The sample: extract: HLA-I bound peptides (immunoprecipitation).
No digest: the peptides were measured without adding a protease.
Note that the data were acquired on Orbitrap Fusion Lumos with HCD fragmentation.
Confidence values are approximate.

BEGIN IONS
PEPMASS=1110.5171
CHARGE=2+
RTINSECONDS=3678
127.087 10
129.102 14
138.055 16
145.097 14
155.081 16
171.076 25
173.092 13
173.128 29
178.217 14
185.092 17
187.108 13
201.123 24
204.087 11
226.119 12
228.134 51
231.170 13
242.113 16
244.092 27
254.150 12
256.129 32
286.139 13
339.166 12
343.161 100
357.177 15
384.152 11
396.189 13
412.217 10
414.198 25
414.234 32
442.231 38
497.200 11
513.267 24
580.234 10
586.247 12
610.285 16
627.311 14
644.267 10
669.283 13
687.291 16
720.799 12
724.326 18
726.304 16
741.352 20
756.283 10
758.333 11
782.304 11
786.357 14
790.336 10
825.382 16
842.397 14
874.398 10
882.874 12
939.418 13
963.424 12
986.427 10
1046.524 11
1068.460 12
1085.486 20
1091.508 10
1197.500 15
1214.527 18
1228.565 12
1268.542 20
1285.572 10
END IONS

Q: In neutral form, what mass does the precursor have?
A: A neutral mass of 2219.020 Da follows from (m/z − 1.00728) × 2.

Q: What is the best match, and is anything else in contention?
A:
#1 VQDVANNTNEEAGDGTTTATVL (99%)

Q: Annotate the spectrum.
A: 228.134 (b2); 231.170 (y2); 244.092 (internal AGD); 286.139 (internal DVA); 343.161 (b3); 414.198 (internal QDVA); 414.234 (a4); 442.231 (b4); 513.267 (b5); 610.285 (b6-NH3); 627.311 (b6); 724.326 (b7-NH3); 741.352 (b7); 842.397 (b8); 939.418 (b9-NH3); 1068.460 (b10-NH3); 1085.486 (b10); 1197.500 (b11-NH3); 1214.527 (b11); 1268.542 (b12-NH3); 1285.572 (b12)

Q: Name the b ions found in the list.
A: b2, b3, b4, b5, b6, b7, b8, b10, b11 and b12.

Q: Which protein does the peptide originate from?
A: 60 kDa heat shock protein, mitochondrial (HSPD1, P10809), residues 98 to 119.